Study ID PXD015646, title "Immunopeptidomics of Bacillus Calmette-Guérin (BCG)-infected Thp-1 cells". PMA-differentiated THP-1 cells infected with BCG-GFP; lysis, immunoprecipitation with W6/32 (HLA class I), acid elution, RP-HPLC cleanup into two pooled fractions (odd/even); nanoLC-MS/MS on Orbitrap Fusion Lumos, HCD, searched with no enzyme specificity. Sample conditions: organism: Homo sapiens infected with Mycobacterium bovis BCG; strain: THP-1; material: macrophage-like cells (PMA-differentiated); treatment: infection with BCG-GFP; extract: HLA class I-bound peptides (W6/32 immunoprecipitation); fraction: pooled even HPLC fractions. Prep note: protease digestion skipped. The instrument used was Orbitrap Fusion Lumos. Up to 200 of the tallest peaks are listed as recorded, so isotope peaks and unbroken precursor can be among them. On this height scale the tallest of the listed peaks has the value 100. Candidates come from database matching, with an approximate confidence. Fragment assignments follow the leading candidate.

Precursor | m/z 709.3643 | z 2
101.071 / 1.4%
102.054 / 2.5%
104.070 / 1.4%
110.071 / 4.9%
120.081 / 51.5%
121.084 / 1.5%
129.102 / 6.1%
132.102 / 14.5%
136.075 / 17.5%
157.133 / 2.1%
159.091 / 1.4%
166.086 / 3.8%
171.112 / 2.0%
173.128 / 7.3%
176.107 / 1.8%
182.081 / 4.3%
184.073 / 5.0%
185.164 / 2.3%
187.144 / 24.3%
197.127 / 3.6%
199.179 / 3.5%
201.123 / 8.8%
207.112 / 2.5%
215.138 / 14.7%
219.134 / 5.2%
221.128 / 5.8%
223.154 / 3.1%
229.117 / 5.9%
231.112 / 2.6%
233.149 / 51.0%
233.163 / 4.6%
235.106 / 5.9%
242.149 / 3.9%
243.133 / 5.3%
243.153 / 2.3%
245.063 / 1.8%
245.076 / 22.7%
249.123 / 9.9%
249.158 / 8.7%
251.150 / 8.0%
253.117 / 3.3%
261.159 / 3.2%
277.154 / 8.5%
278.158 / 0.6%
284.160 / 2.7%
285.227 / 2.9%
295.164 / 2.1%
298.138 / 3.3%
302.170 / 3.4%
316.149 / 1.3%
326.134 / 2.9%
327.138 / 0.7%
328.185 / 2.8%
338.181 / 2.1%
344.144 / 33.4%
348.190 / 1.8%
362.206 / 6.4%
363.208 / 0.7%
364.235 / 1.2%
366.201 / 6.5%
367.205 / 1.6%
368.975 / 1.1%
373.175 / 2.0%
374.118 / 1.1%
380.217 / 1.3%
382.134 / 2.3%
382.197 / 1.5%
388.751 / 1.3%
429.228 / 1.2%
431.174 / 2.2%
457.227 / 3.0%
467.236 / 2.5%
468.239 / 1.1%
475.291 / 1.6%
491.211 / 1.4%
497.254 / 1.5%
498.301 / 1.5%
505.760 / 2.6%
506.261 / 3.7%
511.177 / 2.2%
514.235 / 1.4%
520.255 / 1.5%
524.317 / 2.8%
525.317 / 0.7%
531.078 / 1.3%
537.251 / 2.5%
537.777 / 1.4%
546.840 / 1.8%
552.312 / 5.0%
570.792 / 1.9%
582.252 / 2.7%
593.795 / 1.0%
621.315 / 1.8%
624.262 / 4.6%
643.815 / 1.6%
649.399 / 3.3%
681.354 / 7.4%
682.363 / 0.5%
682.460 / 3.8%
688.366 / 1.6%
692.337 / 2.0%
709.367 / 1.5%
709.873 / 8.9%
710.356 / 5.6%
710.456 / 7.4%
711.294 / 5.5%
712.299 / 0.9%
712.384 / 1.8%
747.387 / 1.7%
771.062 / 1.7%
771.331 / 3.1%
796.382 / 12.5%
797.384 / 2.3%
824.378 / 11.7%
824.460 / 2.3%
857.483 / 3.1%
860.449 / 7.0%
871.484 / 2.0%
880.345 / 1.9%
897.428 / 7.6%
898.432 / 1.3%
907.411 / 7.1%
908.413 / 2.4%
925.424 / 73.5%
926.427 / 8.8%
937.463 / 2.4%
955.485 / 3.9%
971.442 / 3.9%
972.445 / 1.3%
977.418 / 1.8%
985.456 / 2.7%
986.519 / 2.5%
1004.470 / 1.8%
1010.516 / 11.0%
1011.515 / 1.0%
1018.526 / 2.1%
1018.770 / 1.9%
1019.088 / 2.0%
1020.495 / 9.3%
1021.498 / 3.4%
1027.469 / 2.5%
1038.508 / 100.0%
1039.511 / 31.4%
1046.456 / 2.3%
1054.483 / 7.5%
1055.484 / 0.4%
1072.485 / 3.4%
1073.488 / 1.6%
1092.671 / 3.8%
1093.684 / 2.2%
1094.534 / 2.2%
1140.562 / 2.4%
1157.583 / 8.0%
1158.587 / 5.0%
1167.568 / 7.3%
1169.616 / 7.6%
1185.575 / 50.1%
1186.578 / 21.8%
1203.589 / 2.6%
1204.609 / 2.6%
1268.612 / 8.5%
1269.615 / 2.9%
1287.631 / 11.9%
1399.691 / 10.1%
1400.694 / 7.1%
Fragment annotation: y1 (132.102); y2 (233.149); y3 (380.217); y10 (1203.589); b2 (215.138); b3 (302.170); b5 (552.312); b6 (681.354); b7 (796.382); b8 (925.424); b9 (1038.508); b10 (1185.575); b11++ (643.815); y3-H2O (362.206); y4-H2O (475.291); y8-H2O (985.456); b2-H2O (197.127); b3-H2O (284.160); b8-H2O (907.411); b9-H2O (1020.495); b10-H2O (1167.568); b11-H2O (1268.612); a2 (187.144); a5 (524.317); a8 (897.428); a9 (1010.516); a10 (1157.583); precursor++ (709.367); int LS-CO (173.128); int LS (201.123); int FT-CO (221.128); int LH-CO (223.154); int FT-H2O (231.112); int LF-CO (233.163); int EL (243.133); int ED (245.076); int FT (249.123); int LH (251.150); int LF (261.159); int SLH (338.181); int EDE (374.118); int HED (382.134); int HEDE (511.177); immonium E (102.054); immonium H (110.071); immonium F (120.081); immonium F isotope (121.084); y3-H2O isotope (363.208); a5 isotope (525.317); b6 isotope (682.363); b7 isotope (797.384); a8 isotope (898.432); b8-H2O isotope (908.413); b8 isotope (926.427); a9 isotope (1011.515); b9-H2O isotope (1021.498); b9 isotope (1039.511); a10 isotope (1158.587); b10 isotope (1186.578); b11-H2O isotope (1269.615)
Best hit: TLSLHEDELFTL
Confidence in the match: almost certain, 99%
Other contenders: n/a
Modified residues: none
Chemical formula: C64H100N14O22
Calculated mass: 1416.7137 Da
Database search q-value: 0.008
From protein: Galactocerebrosidase (GALC, P54803)
Position in protein: 455-466
Residues whose order the peaks leave open: T1-L2, L4-H5